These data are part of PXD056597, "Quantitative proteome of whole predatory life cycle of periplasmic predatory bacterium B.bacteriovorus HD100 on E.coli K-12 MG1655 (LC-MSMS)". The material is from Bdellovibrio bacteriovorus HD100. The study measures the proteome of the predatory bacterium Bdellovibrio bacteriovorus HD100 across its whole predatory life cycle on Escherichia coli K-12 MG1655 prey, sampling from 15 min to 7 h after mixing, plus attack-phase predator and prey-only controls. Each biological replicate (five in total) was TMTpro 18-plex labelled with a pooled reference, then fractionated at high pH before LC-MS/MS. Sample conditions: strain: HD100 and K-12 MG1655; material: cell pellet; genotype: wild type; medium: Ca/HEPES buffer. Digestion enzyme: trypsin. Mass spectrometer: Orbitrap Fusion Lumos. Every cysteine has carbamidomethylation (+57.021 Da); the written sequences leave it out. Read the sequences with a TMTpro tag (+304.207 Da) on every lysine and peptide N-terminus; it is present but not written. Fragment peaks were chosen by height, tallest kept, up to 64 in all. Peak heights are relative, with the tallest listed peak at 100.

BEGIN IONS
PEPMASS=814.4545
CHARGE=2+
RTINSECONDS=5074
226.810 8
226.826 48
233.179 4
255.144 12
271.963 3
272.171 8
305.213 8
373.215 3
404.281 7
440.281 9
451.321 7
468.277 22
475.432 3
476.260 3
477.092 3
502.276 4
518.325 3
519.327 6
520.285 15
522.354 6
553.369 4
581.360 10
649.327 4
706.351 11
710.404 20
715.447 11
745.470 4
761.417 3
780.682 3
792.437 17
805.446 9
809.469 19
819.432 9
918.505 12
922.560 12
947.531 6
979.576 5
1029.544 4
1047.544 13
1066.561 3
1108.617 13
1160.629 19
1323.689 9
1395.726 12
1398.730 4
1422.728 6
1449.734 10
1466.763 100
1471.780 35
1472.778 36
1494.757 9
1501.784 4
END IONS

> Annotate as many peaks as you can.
{"y2 +PR": 272.171, "y3 +T": 373.215, "y4 +F": 520.285, "y5 +E": 649.327, "y6 +G": 706.351, "y7 +I": 819.432, "y8 +V": 918.505, "y9 +E": 1047.544, "y10 +I": 1160.629, "b1 +Y": 468.277, "b2 +I": 581.360, "b3 +E": 710.404, "b4 +V": 809.469, "b5 +I": 922.560, "b6 +G": 979.576, "b7 +E": 1108.617, "y2-17": 255.144, "y4-18": 502.276, "y9-18": 1029.544, "a1": 440.281, "a2": 553.369, "parent-18^2": 805.446, "cleaved tag": 305.213}

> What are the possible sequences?
* YIEVIGEFTPR | 0.99

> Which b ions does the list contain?
b1, b2, b3, b4, b5, b6 and b7.

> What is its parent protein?
NADPH-dependent 7-cyano-7-deazaguanine reductase (queF, Q6MRJ2), residues 118 to 128.

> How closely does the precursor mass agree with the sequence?
The calculated value is m/z 814.4544, and the resulting error is +0.2 ppm.

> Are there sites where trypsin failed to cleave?
Missed sites: 0.